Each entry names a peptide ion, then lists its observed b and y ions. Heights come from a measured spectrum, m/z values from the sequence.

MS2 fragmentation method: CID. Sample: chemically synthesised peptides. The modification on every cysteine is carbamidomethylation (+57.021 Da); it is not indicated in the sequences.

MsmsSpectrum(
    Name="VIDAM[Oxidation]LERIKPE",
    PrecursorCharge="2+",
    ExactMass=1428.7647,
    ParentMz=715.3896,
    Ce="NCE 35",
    moz=[245.113, 328.187, 373.208, 399.224, 472.747, 529.289, 546.259, 551.800, 593.337, 609.313, 641.863, 642.393, 659.343, 771.436, 788.386, 884.520, 944.487, 1031.555, 1057.571, 1185.666, 1217.620],
    ab=[43, 1, 4, 3, 4, 3, 3, 16, 7, 13, 22, 19, 4, 4, 3, 4, 7, 3, 33, 100, 4],
    ann=["y_2+", "b_3+", "y_3+", "b_4+", "b_8++", "b_9++", "b_5+", "y_9++", "b_10++", "y_10++", "b_11++", "y_5+", "b_6+", "y_6+", "b_7+", "y_7+", "b_8+", "y_8+", "b_9+", "b_10+", "y_10+"]
)

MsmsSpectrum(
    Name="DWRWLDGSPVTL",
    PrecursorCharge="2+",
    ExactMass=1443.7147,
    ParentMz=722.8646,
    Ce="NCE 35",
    moz=[233.150, 302.114, 458.215, 508.733, 516.303, 557.259, 572.311, 573.324, 644.294, 657.317, 665.351, 688.351, 757.378, 801.435, 872.405, 929.426, 987.515, 1016.458, 1143.616, 1212.580],
    ab=[3, 14, 38, 7, 24, 7, 3, 55, 21, 28, 14, 62, 97, 14, 100, 34, 38, 10, 14, 7],
    ann=["y_2+", "b_2+", "b_3+", "b_8++", "y_5+", "b_9++", "y_10++", "y_6+", "b_4+", "b_11++", "y_11++", "y_7+", "b_5+", "y_8+", "b_6+", "b_7+", "y_9+", "b_8+", "y_10+", "b_10+"]
)

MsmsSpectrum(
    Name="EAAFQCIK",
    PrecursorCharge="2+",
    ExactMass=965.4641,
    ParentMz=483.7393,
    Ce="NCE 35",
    moz=[147.113, 201.087, 260.197, 272.124, 348.181, 383.699, 419.193, 420.228, 547.251, 548.286, 695.354, 766.392, 820.366],
    ab=[12, 3, 5, 2, 27, 31, 3, 59, 2, 100, 28, 16, 4],
    ann=["y_1+", "b_2+", "y_2+", "b_3+", "y_5++", "y_6++", "b_4+", "y_3+", "b_5+", "y_4+", "y_5+", "y_6+", "b_7+"]
)

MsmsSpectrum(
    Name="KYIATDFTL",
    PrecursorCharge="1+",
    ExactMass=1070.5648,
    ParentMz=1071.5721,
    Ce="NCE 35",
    moz=[380.218, 405.250, 476.287, 577.334, 596.293, 667.330, 692.361, 780.414, 839.430, 940.477, 943.477],
    ab=[2, 5, 17, 12, 4, 6, 58, 9, 75, 100, 5],
    ann=["y_3+", "b_3+", "b_4+", "b_5+", "y_5+", "y_6+", "b_6+", "y_7+", "b_7+", "b_8+", "y_8+"]
)

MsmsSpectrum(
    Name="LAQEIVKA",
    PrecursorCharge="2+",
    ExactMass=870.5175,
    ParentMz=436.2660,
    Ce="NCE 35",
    moz=[185.128, 218.150, 313.187, 317.218, 344.205, 379.724, 391.742, 430.302, 442.230, 555.314, 559.345, 654.382, 687.404, 758.441, 782.477],
    ab=[31, 42, 13, 18, 45, 3, 59, 14, 5, 23, 34, 100, 85, 15, 8],
    ann=["b_2+", "y_2+", "b_3+", "y_3+", "y_6++", "y_7++", "b_7++", "y_4+", "b_4+", "b_5+", "y_5+", "b_6+", "y_6+", "y_7+", "b_7+"]
)

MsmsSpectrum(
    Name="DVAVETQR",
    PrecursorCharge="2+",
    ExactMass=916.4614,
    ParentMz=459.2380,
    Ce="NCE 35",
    moz=[175.119, 215.103, 286.140, 303.178, 316.672, 352.190, 385.208, 401.725, 404.225, 514.251, 533.268, 615.298, 632.336, 703.373, 743.357],
    ab=[11, 45, 39, 7, 2, 14, 40, 6, 20, 11, 77, 5, 43, 100, 5],
    ann=["y_1+", "b_2+", "b_3+", "y_2+", "y_5++", "y_6++", "b_4+", "y_7++", "y_3+", "b_5+", "y_4+", "b_6+", "y_5+", "y_6+", "b_7+"]
)

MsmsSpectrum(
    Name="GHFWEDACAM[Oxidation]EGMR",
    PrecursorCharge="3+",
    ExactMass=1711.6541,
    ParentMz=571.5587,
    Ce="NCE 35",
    moz=[175.119, 195.088, 246.615, 306.159, 320.133, 329.143, 342.156, 355.652, 363.181, 386.656, 422.175, 435.667, 471.186, 492.223, 502.190, 528.235, 537.709, 593.220, 611.226, 639.259, 657.278, 675.748, 686.260, 704.258, 710.296, 759.794, 769.779, 772.305, 828.324, 843.342, 870.327, 941.364, 1003.373, 1056.391, 1074.410],
    ab=[10, 3, 3, 10, 17, 3, 4, 39, 41, 6, 68, 68, 34, 75, 56, 35, 77, 6, 58, 69, 18, 52, 6, 24, 100, 6, 46, 18, 6, 38, 38, 6, 17, 3, 6],
    ann=["y_1+", "b_2+", "y_4++", "y_2+", "y_5++", "b_5++", "b_3+", "y_6++", "y_3+", "b_6++", "b_7++", "y_7++", "y_8++", "y_4+", "b_8++", "b_4+", "b_9++", "y_10++", "b_10++", "y_5+", "b_5+", "b_11++", "y_11++", "b_12++", "y_6+", "y_12++", "b_13++", "b_6+", "y_13++", "b_7+", "y_7+", "y_8+", "b_8+", "y_9+", "b_9+"]
)